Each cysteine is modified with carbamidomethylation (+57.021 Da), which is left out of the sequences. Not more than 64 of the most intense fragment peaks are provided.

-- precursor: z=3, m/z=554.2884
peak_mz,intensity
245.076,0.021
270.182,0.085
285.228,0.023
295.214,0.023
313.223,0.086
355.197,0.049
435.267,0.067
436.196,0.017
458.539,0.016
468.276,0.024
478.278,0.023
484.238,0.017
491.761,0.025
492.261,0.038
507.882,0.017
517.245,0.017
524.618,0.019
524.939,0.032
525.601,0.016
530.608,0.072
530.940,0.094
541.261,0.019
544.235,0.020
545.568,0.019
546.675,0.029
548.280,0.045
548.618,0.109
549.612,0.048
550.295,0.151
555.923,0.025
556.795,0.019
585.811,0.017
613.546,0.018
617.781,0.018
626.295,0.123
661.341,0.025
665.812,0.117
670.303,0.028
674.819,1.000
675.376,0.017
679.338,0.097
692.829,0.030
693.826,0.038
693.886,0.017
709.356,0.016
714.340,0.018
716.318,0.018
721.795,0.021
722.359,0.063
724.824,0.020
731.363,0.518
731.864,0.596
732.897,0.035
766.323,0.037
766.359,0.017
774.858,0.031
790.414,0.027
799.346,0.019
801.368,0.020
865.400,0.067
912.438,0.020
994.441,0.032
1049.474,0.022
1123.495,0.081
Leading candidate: AKIPKEEGEEDFLR, 99%
Mods: none | Chemical formula: C73H117N19O25 | Theoretical neutral mass: 1659.8468 Da | Error: -2.1 ppm | Cleavages seen: 10 of 13 | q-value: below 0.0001 | Residues whose order the peaks leave open: G8-E9, F12-R14
Explained peaks:
- int ED, 245.076
- a3, 285.228
- b3-H2O, 295.214
- b3, 313.223
- int PKE, 355.197
- y3, 435.267
- int IPKE, 468.276
- int PKEE, 484.238
- b9(2+), 491.761
- y13(3+), 530.608
- y13(3+) isotope, 530.940
- int PKEEG, 541.261
- precursor-H2O(3+), 548.280
- y4, 550.295
- y10-NH3(2+), 617.781
- y10(2+), 626.295
- y11-H2O(2+), 665.812
- int PKEEGE, 670.303
- y11(2+), 674.819
- y5, 679.338
- y12-H2O(2+), 722.359
- y12(2+), 731.363
- y12(2+) isotope, 731.864
- y7, 865.400
- y8, 994.441
- y9, 1123.495

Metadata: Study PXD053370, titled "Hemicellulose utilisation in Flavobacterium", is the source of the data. The sample analysed here came from Flavobacterium sp. F52. The sample: material: whole cells; medium: minimal A medium with glucose. Digest: trypsin. MS used: Orbitrap Fusion.